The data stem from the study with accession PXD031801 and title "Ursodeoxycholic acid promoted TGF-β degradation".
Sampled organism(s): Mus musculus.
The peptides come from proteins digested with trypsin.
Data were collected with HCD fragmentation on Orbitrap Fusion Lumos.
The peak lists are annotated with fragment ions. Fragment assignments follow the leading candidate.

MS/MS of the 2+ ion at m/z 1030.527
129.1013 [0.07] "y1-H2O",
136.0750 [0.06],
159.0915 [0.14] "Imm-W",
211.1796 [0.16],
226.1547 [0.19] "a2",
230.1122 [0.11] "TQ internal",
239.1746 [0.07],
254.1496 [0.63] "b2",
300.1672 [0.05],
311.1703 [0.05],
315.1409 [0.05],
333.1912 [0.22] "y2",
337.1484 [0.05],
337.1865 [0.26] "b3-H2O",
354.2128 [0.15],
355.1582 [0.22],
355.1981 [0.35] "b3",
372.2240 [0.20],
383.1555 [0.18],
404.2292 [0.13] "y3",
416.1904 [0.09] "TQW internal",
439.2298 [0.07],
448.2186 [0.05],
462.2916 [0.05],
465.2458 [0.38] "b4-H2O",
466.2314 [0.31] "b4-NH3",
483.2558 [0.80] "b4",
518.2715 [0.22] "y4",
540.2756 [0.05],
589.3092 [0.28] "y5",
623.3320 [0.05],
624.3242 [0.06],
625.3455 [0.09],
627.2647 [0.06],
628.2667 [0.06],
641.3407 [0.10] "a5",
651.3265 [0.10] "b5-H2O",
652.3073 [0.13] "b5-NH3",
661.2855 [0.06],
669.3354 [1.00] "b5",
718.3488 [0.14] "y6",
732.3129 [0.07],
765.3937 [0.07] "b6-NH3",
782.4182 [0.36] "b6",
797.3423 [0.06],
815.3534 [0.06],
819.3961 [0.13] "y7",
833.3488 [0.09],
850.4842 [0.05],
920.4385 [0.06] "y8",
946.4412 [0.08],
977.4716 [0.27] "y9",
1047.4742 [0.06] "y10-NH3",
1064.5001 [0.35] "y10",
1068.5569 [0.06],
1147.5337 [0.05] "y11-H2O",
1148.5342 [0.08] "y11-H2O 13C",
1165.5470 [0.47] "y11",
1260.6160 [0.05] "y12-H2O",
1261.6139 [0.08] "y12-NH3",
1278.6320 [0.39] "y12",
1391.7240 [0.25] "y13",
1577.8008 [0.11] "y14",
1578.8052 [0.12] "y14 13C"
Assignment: (+26.02)-INTQWLLTSGTTEANAWK (confidence 0.90)
Calculated mass: 2059.0375 Da | Backbone bonds with an ion: 15 of 17 | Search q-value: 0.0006 | Source protein: Streptavidin (P22629) | Organism: Streptomyces avidinii | Stretches of unproven order: I1-N2, W17-K18